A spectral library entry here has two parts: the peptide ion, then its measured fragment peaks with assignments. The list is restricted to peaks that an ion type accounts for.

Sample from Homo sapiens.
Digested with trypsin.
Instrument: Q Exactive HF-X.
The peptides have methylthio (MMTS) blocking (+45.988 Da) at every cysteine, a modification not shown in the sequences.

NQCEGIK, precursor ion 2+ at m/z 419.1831
• 101.071 → 9 [immonium Q]
• 102.055 → 10 [immonium E]
• 129.102 → 69 [y_1-H2O]
• 130.086 → 87 [y_1-NH3]
• 147.113 → 100 [y_1]
• 226.082 → 14 [b_2-NH3]
• 260.195 → 11 [y_2]
• 317.219 → 30 [y_3]
• 336.067 → 27 [internal CEG]
• 428.249 → 25 [y_4-H2O]
• 446.260 → 15 [y_4]
• 595.256 → 8 [y_5]
Est. probability: 99%

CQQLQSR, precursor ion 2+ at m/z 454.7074
• 101.071 → 38 [immonium Q]
• 112.087 → 17 [immonium R-NH3]
• 122.009 → 67 [a_1]
• 158.093 → 31 [y_1-NH3]
• 175.119 → 88 [y_1]
• 245.125 → 15 [y_2-NH3]
• 261.035 → 18 [b_2-NH3]
• 262.152 → 52 [y_2]
• 278.061 → 29 [b_2]
• 371.200 → 8 [y_6-H2O++]
• 372.199 → 10 [y_3-H2O]
• 373.183 → 26 [y_3-NH3]
• 390.209 → 43 [y_3]
• 406.121 → 9 [b_3]
• 503.292 → 69 [y_4]
• 613.336 → 13 [y_5-H2O]
• 614.328 → 33 [y_5-NH3]
• 631.352 → 100 [y_5]
• 742.382 → 26 [y_6-NH3]
Est. probability: 99%